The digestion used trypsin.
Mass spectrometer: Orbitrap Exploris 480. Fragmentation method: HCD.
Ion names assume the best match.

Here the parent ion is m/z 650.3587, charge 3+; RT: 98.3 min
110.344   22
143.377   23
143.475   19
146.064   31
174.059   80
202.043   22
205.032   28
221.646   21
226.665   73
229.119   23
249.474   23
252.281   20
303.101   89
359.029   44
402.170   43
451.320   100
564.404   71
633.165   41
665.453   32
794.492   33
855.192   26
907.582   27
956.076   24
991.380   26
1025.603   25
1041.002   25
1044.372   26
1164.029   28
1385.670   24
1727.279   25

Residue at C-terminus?
That is lysine (K).

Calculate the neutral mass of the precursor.
It is 1948.054 Da, since (m/z − 1.00728) × 3 gives that value.

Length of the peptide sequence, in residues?
Its length is 15 residues.

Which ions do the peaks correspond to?
451.32: y1 +K(+304.21) | 564.40: y2 +L | 665.45: y3 +T | 794.49: y4 +E | 907.58: y5 +L | 174.06: b1 +(+42.01)-M | 303.10: b2 +E | 402.17: b3 +V | 1385.67: b13 | 146.06: a1 | 229.12: int EV

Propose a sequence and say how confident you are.
#1 (+42.01)-MEVVEAAAAQLETLK(+304.21) [99%]

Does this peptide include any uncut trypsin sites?
Missed cleavages: none.

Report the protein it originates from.
H/ACA ribonucleoprotein complex non-core subunit NAF1 (NAF1, Q96HR8), residues 1 to 15.

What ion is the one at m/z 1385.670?
Ion: b13. m/z: 1385.670. Corresponds to the first 13 residues (MEVVEAAAAQLET), charge 1+.

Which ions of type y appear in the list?
y1, y2, y3, y4 and y5.